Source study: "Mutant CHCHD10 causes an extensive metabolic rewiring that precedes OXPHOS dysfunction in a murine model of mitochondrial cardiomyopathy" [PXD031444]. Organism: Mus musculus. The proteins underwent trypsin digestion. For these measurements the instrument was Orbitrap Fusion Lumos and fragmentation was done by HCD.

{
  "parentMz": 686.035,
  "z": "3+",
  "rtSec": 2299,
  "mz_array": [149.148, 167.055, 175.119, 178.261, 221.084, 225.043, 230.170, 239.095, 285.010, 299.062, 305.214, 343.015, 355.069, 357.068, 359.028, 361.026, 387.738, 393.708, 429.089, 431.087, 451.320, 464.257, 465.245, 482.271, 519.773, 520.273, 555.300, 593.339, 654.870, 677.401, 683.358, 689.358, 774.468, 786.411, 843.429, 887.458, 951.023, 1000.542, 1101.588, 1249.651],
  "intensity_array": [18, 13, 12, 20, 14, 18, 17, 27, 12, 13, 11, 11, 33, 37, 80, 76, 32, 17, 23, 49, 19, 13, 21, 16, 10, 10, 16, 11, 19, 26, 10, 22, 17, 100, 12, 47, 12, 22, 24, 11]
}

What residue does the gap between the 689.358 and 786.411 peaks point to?
Here the gap is 97.053, a match for proline (P) with its residue mass of 97.053.

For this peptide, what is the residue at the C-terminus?
R, arginine.

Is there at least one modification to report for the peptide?
Yes: carbamidomethylation on C1 and a TMTpro tag on K2.

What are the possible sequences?
C[Carbamidomethyl]K[TMTpro]SQFTITPGSEQIR (confidence 99%)

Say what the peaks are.
y1 175.119 | whole tag 305.214 | y7++ 393.708 | b6-H2O++ 519.773 | b6-H2O++ isotope 520.273 | b2 593.339 | y6 689.358 | y7 786.411 | y8 887.458 | y9 1000.542 | y10 1101.588

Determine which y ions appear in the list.
y1, y6, y7, y8, y9 and y10.

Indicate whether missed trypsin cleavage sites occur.
1 found, after K2.

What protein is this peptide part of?
Aconitate hydratase, mitochondrial (Aco2, Q99KI0), residues 410 to 424.

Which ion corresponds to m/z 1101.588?
Peak m/z 1101.588 -> y10: the last 10 residues (TITPGSEQIR), charge 1+.